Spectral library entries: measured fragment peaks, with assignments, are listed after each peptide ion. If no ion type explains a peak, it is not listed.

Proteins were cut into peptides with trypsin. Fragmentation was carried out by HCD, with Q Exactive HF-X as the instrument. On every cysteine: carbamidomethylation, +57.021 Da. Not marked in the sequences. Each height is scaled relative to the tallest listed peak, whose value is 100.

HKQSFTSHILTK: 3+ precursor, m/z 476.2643
{101.071, 8%}(imm Q) {110.072, 83%}(imm H) {120.081, 24%}(imm F) {129.103, 100%}(y1-H2O) {130.087, 27%}(y1-NH3) {147.113, 43%}(y1)
{230.150, 7%}(y2-H2O) {248.161, 19%}(y2) {266.162, 11%}(b2) {306.198, 10%}(y5^2+) {341.200, 16%}(y6-NH3^2+) {361.245, 11%}(y3)
{468.232, 9%}(b8-H2O^2+) {470.264, 13%}(precursor-H2O^3+) {474.329, 11%}(y4) {533.774, 12%}(b9^2+) {572.806, 7%}(y10-NH3^2+) {611.387, 9%}(y5)
{681.396, 14%}(y6-NH3) {698.413, 12%}(y6) {799.460, 11%}(y7)
Estimated confidence: 99%

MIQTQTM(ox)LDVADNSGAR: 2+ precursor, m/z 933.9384
{175.119, 21%}(y1) {202.119, 8%}(internal QT-CO) {212.103, 24%}(internal QT-H2O) {217.137, 100%}(a2) {230.114, 28%}(internal QT) {242.150, 17%}(internal IQ)
{245.132, 36%}(b2) {303.179, 14%}(y3) {340.160, 13%}(internal QTQ-H2O) {358.173, 12%}(internal QTQ) {373.191, 63%}(b3) {390.211, 13%}(y4)
{456.228, 20%}(b4-H2O) {474.238, 25%}(b4) {504.253, 55%}(y5) {619.278, 38%}(y6) {685.329, 9%}(b6-H2O) {688.313, 9%}(y13-H2O^2+)
{690.317, 93%}(y7) {703.344, 12%}(b6) {771.367, 15%}(y8-H2O) {789.387, 60%}(y8) {802.869, 27%}(y15-H2O^2+) {901.938, 8%}(precursor-CH4SO^2+)
{902.442, 12%}(precursor-CH4SO^2+ M+1) {904.411, 94%}(y9) {925.422, 9%}(precursor-NH3^2+) {1014.491, 10%}(b9-CH4SO) {1017.495, 66%}(y10) {1100.536, 24%}(y11-CH4SO)
{1164.529, 43%}(y11) {1201.581, 51%}(y12-CH4SO) {1265.581, 82%}(y12) {1329.636, 16%}(y13-CH4SO) {1376.612, 14%}(y13-NH3) {1393.638, 25%}(y13)
{1430.694, 35%}(y14-CH4SO) {1494.687, 49%}(y14)
Estimated confidence: 99%

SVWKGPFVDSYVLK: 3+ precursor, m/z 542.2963
{120.081, 35%}(imm F) {129.103, 43%}(y1-H2O) {130.087, 8%}(y1-NH3) {136.076, 32%}(imm Y) {147.113, 13%}(y1) {159.092, 17%}(imm W)
{159.113, 100%}(a2) {187.108, 17%}(b2) {260.198, 12%}(y2) {359.266, 5%}(y3) {366.131, 6%}(internal DSY) {430.246, 4%}(internal KGPF)
{465.200, 5%}(internal VDSY) {609.362, 9%}(y5) {626.854, 7%}(y11^2+) {627.351, 8%}(y11^2+ M+1) {719.889, 7%}(y12^2+) {720.392, 9%}(y12^2+ M+1)
{724.389, 19%}(y6) {802.424, 6%}(b7) {823.460, 7%}(y7) {1067.577, 4%}(y9) {1124.599, 23%}(y10)
Estimated confidence: 99%

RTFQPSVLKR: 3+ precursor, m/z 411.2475
{86.097, 100%}(imm L/I) {101.072, 44%}(imm Q) {120.081, 25%}(imm F) {158.093, 12%}(y1-NH3) {175.120, 91%}(y1) {258.155, 12%}(b2)
{267.145, 23%}(b4^2+) {303.215, 22%}(y2) {350.230, 31%}(y6^2+) {377.229, 11%}(a3) {405.225, 73%}(b3) {405.573, 20%}(precursor-NH3^3+)
{416.299, 64%}(y3) {505.289, 18%}(a4) {515.370, 43%}(y4) {533.285, 75%}(b4) {602.399, 48%}(y5) {699.459, 59%}(y6)
{700.338, 13%}(b6-NH3)
Estimated confidence: 99%

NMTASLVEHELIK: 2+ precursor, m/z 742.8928
{110.072, 18%}(imm H) {129.103, 70%}(y1-H2O) {130.087, 35%}(y1-NH3) {147.113, 71%}(y1) {218.096, 99%}(a2) {229.064, 17%}(b2-NH3)
{246.091, 100%}(b2) {329.128, 49%}(b3-H2O) {347.139, 34%}(b3) {400.164, 25%}(b4-H2O) {502.322, 16%}(y4) {620.356, 24%}(y11^2+)
{639.386, 24%}(y5) {768.428, 38%}(y6) {867.503, 40%}(y7) {980.580, 28%}(y8) {1067.611, 52%}(y9) {1138.648, 56%}(y10)
{1239.696, 58%}(y11)
Estimated confidence: 99%

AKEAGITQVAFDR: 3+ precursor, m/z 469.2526
{101.072, 22%}(imm Q) {120.081, 23%}(imm F) {129.066, 6%}(internal AG) {143.118, 13%}(internal GI-CO) {158.093, 5%}(y1-NH3) {171.113, 7%}(internal GI)
{175.119, 54%}(y1) {183.113, 9%}(b2-NH3) {200.139, 12%}(b2) {201.087, 4%}(internal EA) {212.104, 8%}(internal TQ-H2O) {230.114, 15%}(internal TQ)
{254.630, 4%}(y4^2+) {258.109, 4%}(internal EAG) {273.119, 8%}(y2-NH3) {290.146, 11%}(y2) {325.188, 6%}(internal ITQ-H2O) {327.185, 7%}(b7-H2O^2+)
{329.183, 6%}(b3) {336.192, 6%}(b7^2+) {343.195, 5%}(internal ITQ) {359.190, 8%}(y6-H2O^2+) {371.192, 4%}(internal EAGI) {386.206, 4%}(internal KEAG)
{400.220, 7%}(b4) {420.189, 6%}(y3-NH3) {437.215, 42%}(y3) {457.238, 14%}(b5) {508.252, 100%}(y4) {542.332, 6%}(a6)
{570.326, 24%}(b6) {607.321, 54%}(y5) {653.366, 10%}(b7-H2O) {671.375, 7%}(b7) {718.352, 16%}(y6-NH3) {735.382, 13%}(y6)
{799.430, 15%}(b8)
Estimated confidence: 98%